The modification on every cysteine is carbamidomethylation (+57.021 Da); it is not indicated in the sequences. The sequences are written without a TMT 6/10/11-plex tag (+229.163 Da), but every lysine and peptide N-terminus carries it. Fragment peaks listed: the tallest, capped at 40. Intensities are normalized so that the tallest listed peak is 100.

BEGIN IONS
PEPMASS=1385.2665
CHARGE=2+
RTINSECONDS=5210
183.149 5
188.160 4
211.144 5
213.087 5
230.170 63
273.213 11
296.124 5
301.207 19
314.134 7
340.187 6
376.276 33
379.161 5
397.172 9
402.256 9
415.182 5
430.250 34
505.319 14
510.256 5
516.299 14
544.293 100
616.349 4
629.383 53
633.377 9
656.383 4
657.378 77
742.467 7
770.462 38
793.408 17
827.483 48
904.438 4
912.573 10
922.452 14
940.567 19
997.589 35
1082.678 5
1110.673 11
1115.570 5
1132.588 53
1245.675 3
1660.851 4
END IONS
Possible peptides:
1. AENIIGLGLPDTTIPIECQEK, 0.99
PTMs: only the fixed ones
Molecular formula: C116[13C]8H207N27[15N]2O39S
Precursor error: +5.4 ppm
Bonds covered: 16 of 20
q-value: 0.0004
From protein: Titin (Ttn, A2ASS6)
Residues whose order the peaks leave open: P10-T13, P15-I16
Annotated peaks: 183.149 int(LP-28), 211.144 int(LP), 213.087 int(PD), 230.170 intact tag, 273.213 a1, 296.124 int(PDT-18), 301.207 b1, 314.134 int(PDT), 340.187 int(PIE), 376.276 y1, 402.256 a2, 415.182 int(PDTT), 430.250 b2, 505.319 y2, 516.299 a3, 544.293 b3, 616.349 y3-17, 629.383 a4, 633.377 y3, 657.378 b4, 742.467 a5, 770.462 b5, 793.408 y4, 827.483 b6, 904.438 y5-18, 912.573 a7, 922.452 y5, 940.567 b7, 997.589 b8, 1082.678 a9, 1110.673 b9, 1115.570 y7-17, 1132.588 y7, 1245.675 y8

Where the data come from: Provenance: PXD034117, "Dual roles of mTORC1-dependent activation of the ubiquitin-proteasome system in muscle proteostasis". Taxon: Mus musculus. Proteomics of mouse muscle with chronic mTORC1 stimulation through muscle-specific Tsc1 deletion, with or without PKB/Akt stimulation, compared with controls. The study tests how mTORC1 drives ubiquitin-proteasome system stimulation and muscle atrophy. Recorded for this sample: material: skeletal muscle. The proteins had been digested by trypsin. MS instrument: Q Exactive HF.